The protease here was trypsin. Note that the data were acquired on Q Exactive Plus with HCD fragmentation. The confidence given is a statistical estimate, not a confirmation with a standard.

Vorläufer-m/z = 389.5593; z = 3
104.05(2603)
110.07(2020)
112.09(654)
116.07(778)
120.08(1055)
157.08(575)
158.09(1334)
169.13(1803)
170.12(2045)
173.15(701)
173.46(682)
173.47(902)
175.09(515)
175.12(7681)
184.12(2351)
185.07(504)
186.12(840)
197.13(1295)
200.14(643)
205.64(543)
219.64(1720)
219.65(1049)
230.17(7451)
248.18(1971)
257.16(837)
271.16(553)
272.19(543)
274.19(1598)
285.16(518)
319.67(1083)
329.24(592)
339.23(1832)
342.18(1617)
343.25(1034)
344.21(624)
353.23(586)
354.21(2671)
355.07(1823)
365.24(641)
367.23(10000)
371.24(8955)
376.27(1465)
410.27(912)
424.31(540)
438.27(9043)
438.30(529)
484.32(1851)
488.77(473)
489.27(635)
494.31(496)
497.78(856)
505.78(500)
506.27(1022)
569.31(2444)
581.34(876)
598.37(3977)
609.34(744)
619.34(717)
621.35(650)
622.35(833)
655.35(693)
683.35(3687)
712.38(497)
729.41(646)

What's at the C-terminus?
Arginine (R)

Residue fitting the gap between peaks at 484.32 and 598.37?
Gap: 114.05 | Match: asparagine (N) | Residue mass: 114.04

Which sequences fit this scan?
(+229.16)-HAMNLPVR - 0.99

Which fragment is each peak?
175.12: y_1 | 274.19: y_2 | 371.24: y_3 | 186.12: y_3++ | 484.32: y_4 | 598.37: y_5 | 729.41: y_6 | 367.23: b_1 | 184.12: b_1++ | 438.27: b_2 | 219.64: b_2++ | 569.31: b_3 | 285.16: b_3++ | 683.35: b_4 | 342.18: b_4++ | 158.09: y_1-NH3 | 257.16: y_2-NH3 | 353.23: y_3-H2O | 354.21: y_3-NH3 | 581.34: y_5-NH3 | 712.38: y_6-NH3 | 339.23: a_1 | 410.27: a_2 | 655.35: a_4 | 169.13: int(PV-CO) | 197.13: int(PV) | 104.05: M immonium | 110.07: H immonium | 112.09: R-NH3 immonium | 230.17: tag ion